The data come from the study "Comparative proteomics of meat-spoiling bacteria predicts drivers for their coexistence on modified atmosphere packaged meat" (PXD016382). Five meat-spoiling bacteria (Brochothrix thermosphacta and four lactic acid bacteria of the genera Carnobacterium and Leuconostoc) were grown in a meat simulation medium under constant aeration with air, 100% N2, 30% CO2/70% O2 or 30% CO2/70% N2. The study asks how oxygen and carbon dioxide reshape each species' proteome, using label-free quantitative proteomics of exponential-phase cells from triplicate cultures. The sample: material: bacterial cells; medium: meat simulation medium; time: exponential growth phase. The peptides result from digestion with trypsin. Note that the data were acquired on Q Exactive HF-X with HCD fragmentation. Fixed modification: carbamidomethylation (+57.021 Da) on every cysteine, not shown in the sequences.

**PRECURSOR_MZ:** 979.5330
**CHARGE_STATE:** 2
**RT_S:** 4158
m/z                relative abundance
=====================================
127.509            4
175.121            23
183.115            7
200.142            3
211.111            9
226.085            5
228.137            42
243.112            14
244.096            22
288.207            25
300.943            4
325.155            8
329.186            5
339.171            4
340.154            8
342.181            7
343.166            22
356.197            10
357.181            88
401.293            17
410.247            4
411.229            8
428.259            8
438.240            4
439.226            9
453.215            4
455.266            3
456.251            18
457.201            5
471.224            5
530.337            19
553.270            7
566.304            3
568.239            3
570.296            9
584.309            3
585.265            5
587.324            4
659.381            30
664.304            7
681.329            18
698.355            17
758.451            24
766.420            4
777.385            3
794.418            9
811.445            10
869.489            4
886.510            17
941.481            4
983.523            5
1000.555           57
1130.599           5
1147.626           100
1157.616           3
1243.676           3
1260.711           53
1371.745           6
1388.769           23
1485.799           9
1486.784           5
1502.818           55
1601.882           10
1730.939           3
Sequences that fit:
  INEVNQLFNQVEEILR | 98%
PTMs: none
Chemical formula: C86H140N24O28
Calculated mass: 1957.0269 Da
Error: +12.5 ppm
Intensity explained: 92%
Cleavages seen: 14 of 15
Order not fixed by the main ion series: I1-N2
Peak annotations: 175.121 y1, 200.142 a2, 211.111 b2-NH3, 226.085 internal NE-H2O, 228.137 b2, 243.112 internal NQ, 244.096 internal NE, 288.207 y2, 325.155 internal NEV-H2O, 329.186 a3, 339.171 b3-H2O, 340.154 b3-NH3, 342.181 internal VNQ, 343.166 internal NEV, 356.197 internal NQL, 357.181 b3, 401.293 y3, 428.259 a4, 438.240 b4-H2O, 439.226 b4-NH3, 455.266 internal VNQL, 456.251 b4, 471.224 internal EVNQ, 530.337 y4, 553.270 b5-NH3, 570.296 b5, 659.381 y5, 681.329 b6-NH3, 698.355 b6, 758.451 y6, 794.418 b7-NH3, 811.445 b7, 869.489 y7-NH3, 886.510 y7, 941.481 b8-NH3, 983.523 y8-NH3, 1000.555 y8, 1130.599 y9-NH3, 1147.626 y9, 1243.676 y10-NH3, 1260.711 y10, 1371.745 y11-NH3, 1388.769 y11, 1485.799 y12-NH3, 1502.818 y12, 1601.882 y13, 1730.939 y14